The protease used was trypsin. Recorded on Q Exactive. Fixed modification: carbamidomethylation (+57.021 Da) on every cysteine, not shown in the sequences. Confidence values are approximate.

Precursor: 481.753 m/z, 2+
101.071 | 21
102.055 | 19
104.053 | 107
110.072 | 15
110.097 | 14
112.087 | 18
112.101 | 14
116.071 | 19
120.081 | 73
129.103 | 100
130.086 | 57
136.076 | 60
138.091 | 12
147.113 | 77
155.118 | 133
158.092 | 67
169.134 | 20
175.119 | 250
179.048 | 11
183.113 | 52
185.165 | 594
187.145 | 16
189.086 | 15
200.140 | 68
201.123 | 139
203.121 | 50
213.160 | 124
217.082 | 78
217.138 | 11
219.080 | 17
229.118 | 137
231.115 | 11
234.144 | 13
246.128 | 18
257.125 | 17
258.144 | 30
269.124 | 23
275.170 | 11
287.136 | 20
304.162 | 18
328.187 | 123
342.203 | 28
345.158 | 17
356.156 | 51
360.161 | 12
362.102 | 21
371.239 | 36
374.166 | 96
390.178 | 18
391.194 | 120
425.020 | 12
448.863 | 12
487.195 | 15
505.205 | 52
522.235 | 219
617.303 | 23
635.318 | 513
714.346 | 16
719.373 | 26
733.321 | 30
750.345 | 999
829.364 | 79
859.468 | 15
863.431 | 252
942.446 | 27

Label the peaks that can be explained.
y1 at 175.119 | y2 at 304.162 | y3 at 391.194 | y4 at 522.235 | y5 at 635.318 | y6 at 750.345 | y7 at 863.431 | b2 at 213.160 | b3 at 328.187 | y1-17 at 158.092 | y2-17 at 287.136 | y3-17 at 374.166 | y4-17 at 505.205 | y5-18 at 617.303 | y6-17 at 733.321 | a2 at 185.165 | int. SE-28 at 189.086 | int. LD-28 at 201.123 | int. SE at 217.082 | int. MS at 219.080 | int. LD at 229.118 | int. LDL at 342.203 | int. DLM at 360.161 | immonium E at 102.055 | immonium M at 104.053 | immonium R-17 at 112.087

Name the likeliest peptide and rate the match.
VLDLMSER, secure, 99%

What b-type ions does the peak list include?
b2 and b3.

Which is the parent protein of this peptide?
Alcohol dehydrogenase iron-type/glycerol dehydrogenase GldA domain-containing protein (HMPREF9195_01532, A0AA87TG55, Treponema medium), residues 343 to 350 (other genes whose proteins hold it: 1).

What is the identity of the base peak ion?
Assignment for m/z 750.345: y6, i.e. the last 6 residues (DLMSER), charge 1+.